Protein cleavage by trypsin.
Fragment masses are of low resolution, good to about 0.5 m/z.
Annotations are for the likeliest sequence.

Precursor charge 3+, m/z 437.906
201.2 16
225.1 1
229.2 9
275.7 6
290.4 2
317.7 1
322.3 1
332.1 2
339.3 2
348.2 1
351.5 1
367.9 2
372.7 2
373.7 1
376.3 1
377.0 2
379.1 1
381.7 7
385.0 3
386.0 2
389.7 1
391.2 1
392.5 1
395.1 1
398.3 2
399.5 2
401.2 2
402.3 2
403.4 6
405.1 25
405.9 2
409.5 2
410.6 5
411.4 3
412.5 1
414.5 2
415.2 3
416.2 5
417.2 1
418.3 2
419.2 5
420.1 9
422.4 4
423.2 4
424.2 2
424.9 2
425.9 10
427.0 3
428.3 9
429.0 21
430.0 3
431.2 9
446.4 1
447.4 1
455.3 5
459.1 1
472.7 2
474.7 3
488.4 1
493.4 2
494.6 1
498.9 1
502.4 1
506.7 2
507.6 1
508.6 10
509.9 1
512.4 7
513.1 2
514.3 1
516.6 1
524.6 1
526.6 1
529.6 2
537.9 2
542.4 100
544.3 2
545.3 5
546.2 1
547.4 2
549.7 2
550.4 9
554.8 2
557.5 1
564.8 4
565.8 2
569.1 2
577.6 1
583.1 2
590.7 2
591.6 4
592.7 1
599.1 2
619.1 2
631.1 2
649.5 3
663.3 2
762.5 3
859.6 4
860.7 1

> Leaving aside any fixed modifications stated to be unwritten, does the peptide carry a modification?
Modifications to report: none.

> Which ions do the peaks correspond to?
[(290.4, "y2 +DR"), (403.4, "y3 +I"), (550.4, "y4 +F"), (649.5, "y5 +V"), (859.6, "y7 +PI"), (542.4, "y9^2+ +SH"), (599.1, "y10^2+ +I"), (229.2, "b2 +DI"), (455.3, "b8^2+"), (201.2, "a2"), (860.7, "y7 isotope")]

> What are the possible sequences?
DISHPIVFIDR (confident, 99%)

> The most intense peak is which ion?
The peak at m/z 542.4 belongs to y9^2+, i.e. the last 9 residues (SHPIVFIDR), charge 2+.